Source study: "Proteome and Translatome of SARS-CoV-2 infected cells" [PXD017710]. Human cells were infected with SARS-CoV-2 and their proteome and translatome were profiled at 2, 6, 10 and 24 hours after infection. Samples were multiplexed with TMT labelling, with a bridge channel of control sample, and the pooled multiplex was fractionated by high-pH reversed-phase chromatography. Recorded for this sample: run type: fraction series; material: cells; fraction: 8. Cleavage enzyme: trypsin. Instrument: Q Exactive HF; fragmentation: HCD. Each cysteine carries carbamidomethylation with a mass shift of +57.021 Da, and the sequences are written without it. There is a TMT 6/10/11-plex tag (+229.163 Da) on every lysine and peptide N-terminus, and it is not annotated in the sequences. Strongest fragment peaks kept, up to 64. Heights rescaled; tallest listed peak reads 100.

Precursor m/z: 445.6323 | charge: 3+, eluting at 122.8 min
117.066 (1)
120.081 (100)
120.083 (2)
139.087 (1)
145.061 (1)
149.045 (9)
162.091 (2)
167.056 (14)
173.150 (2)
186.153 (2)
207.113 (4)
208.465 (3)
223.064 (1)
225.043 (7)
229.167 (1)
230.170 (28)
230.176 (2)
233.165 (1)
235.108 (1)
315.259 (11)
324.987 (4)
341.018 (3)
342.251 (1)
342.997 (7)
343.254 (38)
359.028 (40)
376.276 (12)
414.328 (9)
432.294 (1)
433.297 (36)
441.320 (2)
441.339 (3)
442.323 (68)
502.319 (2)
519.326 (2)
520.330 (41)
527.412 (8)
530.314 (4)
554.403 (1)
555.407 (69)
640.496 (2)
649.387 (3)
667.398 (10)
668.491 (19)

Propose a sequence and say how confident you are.
LVLLFSGK
ID confidence: 99%

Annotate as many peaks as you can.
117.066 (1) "int SG-CO"
120.081 (100) "imm. F"
120.083 (2) "n/a"
139.087 (1) "n/a"
145.061 (1) "int SG"
149.045 (9) "n/a"
162.091 (2) "n/a"
167.056 (14) "n/a"
173.150 (2) "n/a"
186.153 (2) "n/a"
207.113 (4) "int FS-CO"
208.465 (3) "n/a"
223.064 (1) "n/a"
225.043 (7) "n/a"
229.167 (1) "n/a"
230.170 (28) "cleaved tag"
230.176 (2) "n/a"
233.165 (1) "n/a"
235.108 (1) "int FS"
315.259 (11) "a1"
324.987 (4) "n/a"
341.018 (3) "n/a"
342.251 (1) "n/a"
342.997 (7) "n/a"
343.254 (38) "b1"
359.028 (40) "n/a"
376.276 (12) "y1"
414.328 (9) "a2"
432.294 (1) "n/a"
433.297 (36) "y2"
441.320 (2) "n/a"
441.339 (3) "n/a"
442.323 (68) "b2"
502.319 (2) "y3-H2O"
519.326 (2) "n/a"
520.330 (41) "y3"
527.412 (8) "a3"
530.314 (4) "n/a"
554.403 (1) "n/a"
555.407 (69) "b3"
640.496 (2) "a4"
649.387 (3) "y4-H2O"
667.398 (10) "y4"
668.491 (19) "b4"

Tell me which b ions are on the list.
b1, b2, b3 and b4.